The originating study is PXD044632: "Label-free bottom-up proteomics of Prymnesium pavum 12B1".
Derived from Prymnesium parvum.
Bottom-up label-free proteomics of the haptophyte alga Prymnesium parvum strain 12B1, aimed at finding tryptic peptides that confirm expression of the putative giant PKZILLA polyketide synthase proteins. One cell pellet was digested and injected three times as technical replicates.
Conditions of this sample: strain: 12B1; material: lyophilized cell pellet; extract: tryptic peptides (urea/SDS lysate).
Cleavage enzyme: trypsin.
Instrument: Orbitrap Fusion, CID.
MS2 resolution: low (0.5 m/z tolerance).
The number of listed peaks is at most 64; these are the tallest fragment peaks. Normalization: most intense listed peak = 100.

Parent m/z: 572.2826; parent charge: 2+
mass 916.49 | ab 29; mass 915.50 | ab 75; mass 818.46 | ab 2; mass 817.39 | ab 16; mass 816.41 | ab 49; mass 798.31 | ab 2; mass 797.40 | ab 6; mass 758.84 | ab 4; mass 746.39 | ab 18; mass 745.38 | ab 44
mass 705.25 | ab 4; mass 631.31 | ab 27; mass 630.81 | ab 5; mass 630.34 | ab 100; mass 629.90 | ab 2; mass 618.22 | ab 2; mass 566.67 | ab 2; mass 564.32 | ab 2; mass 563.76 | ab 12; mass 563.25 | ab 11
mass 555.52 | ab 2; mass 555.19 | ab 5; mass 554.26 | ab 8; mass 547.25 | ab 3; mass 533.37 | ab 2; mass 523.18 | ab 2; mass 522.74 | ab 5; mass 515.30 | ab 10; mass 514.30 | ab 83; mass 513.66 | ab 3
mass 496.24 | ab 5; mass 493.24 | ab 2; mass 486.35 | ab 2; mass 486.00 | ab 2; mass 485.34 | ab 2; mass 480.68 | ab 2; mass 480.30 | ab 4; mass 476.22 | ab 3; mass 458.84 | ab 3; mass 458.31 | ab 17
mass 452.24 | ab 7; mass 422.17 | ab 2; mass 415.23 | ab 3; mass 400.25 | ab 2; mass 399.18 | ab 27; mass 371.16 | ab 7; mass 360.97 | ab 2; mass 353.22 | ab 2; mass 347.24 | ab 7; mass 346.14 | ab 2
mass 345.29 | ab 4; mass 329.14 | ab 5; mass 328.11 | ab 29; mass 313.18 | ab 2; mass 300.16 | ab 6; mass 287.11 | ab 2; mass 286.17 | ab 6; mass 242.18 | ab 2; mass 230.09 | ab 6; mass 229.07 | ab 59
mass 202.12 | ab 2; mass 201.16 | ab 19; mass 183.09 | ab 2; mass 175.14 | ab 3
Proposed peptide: VEVADPGETAR
Posterior probability: 0.99
Modified residues: none; Precursor mass error: -5.3 ppm; Share of listed intensity explained: 80%; Bond coverage: 9 of 10; From protein: Valine--tRNA ligase, mitochondrial (AB1Y20_001147, A0AB34KA75); Location: 339-349; Neutral mass: 1142.551 Da
Matched peaks:
630.34 → y_6
514.30 → b_5
915.50 → y_9
229.07 → b_2
816.41 → y_8
745.38 → y_7
328.11 → b_3
916.49 → y_9 iso1
399.18 → b_4
201.16 → a_2
746.39 → y_7 iso1
458.31 → y_4-H2O or y_9(2+)
817.39 → y_8 iso1
563.25 → precursor-H2O(2+)
347.24 → y_3
371.16 → a_4
300.16 → a_3
797.40 → b_8
496.24 → b_5-H2O
522.74 → y_10(2+)
476.22 → y_4
175.14 → y_1
400.25 → b_4 iso1
533.37 → y_5